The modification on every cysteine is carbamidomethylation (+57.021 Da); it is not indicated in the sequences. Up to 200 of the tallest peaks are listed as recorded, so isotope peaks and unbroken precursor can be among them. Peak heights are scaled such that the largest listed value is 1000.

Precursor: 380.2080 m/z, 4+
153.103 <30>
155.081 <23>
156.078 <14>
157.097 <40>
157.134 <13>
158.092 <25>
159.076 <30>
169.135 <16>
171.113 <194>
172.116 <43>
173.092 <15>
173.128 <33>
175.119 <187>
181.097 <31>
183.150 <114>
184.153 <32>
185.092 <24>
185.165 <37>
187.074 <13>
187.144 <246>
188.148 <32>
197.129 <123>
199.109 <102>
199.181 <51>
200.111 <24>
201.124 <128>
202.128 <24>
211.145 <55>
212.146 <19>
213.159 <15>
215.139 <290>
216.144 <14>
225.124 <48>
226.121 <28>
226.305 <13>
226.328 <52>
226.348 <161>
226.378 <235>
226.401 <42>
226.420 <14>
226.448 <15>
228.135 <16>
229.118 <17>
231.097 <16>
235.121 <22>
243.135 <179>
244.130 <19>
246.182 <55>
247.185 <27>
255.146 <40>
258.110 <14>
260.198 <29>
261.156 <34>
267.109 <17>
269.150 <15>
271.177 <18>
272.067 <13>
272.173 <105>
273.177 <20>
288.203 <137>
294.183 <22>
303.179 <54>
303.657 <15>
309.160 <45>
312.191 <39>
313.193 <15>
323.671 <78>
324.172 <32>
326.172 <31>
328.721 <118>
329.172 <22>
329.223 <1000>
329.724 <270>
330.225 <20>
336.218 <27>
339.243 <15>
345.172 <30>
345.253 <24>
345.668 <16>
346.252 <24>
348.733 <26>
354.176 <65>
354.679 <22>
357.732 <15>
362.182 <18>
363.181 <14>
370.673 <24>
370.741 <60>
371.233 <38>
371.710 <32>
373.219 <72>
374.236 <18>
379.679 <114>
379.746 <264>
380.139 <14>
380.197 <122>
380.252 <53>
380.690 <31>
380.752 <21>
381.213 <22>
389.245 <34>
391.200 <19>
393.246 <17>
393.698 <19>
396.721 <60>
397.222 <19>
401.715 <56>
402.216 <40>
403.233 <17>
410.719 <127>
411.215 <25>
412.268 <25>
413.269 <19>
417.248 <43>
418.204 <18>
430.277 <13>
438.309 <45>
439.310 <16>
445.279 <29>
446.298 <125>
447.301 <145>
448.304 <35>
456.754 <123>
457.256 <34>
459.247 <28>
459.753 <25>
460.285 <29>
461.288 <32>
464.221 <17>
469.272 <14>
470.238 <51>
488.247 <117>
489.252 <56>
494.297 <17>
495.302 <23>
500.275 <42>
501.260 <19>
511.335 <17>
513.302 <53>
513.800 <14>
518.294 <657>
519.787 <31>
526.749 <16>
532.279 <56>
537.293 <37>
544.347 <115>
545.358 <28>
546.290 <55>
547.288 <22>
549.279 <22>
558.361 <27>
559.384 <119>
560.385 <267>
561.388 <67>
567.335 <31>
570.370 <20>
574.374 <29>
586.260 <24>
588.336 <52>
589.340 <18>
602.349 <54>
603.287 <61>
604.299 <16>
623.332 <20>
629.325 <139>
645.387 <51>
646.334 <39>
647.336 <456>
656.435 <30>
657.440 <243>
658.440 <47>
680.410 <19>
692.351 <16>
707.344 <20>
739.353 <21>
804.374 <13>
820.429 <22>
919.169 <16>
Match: KDPHQTLPLDTPR
ID confidence: 90%
PTMs: none; Calculated monoisotopic mass: 1516.7998 Da; Backbone bonds with an ion: 9 of 12; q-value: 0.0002; From protein: Pleckstrin homology domain-containing family A member 6 (PLEKHA6, Q9Y2H5); Residues: 734-746; Observed mass: 1516.803 Da
Marked peaks: 158.092 y1-NH3; 175.119 y1; 226.121 b2-H2O; 244.130 b2; 255.146 y2-NH3; 272.173 y2; 273.177 y2 iso1; 303.657 b5++; 345.172 b6-H2O++; 345.668 b6-NH3++; 354.176 b6++; 354.679 b6++ iso1; 373.219 y3; 401.715 b7-H2O++; 402.216 b7-H2O++ iso1; 410.719 b7++; 456.754 y8++; 457.256 y8++ iso1; 459.247 b8++; 459.753 b8++ iso1; 470.238 y4-H2O; 488.247 y4; 489.252 y4 iso1; 629.325 y11-NH3++; 707.344 b6; 820.429 b7
Probable second peptide in the scan: TPITVVK, 2+, precursor 379.24. Ions: 199.109 b2; 246.182 y2; 312.191 b3; 446.298 y4; 559.384 y5; 656.435 y6

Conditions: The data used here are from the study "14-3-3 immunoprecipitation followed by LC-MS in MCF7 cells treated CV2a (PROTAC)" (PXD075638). Taxonomy: Homo sapiens. The sample: strain: MCF7; material: cells; extract: pan-14-3-3 immunoprecipitation. Digestion was done with trypsin. MS/MS on Orbitrap Exploris 480, fragmentation by HCD.